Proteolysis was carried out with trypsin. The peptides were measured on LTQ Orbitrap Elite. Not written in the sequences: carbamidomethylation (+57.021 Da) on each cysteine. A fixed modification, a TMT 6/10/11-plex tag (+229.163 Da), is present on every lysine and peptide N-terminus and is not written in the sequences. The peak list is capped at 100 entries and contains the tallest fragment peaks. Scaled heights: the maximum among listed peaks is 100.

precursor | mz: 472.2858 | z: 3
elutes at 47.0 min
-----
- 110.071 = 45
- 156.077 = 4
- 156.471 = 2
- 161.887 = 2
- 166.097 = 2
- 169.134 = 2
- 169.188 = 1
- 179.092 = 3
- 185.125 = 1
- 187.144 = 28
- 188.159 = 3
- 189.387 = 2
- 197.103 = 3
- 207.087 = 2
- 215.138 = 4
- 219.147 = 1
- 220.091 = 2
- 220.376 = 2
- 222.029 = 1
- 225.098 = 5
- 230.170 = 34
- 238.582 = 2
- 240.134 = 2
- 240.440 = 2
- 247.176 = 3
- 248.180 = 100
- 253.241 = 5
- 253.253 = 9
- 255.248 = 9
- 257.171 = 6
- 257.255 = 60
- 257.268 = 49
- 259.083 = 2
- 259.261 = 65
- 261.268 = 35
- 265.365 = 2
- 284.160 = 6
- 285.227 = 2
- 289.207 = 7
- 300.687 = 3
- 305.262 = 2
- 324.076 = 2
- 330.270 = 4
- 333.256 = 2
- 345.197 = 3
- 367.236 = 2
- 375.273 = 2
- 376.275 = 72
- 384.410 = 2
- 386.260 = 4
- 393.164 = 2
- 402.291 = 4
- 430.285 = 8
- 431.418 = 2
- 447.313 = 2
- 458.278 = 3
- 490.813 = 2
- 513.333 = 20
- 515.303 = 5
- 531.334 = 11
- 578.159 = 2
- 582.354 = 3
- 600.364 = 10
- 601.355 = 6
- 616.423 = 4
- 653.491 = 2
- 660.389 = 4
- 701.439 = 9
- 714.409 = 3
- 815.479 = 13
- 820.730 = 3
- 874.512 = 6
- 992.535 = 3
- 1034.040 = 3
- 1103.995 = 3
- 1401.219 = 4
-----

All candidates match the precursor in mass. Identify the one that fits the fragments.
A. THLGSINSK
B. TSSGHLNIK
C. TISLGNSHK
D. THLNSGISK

TISLGNSHK, candidate C. Matched b and y ions by option: 1 for A, 1 for B, 9 for C and 1 for D.

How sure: very high
Peak identities:
y1 376.275
immonium H 110.071
whole tag 230.170
y2 513.333
b6 815.479
b3 531.334
y3 600.364
b5 701.439
y2 2+ 257.171
y3-H2O 582.354
y4 714.409
y3 2+ 300.687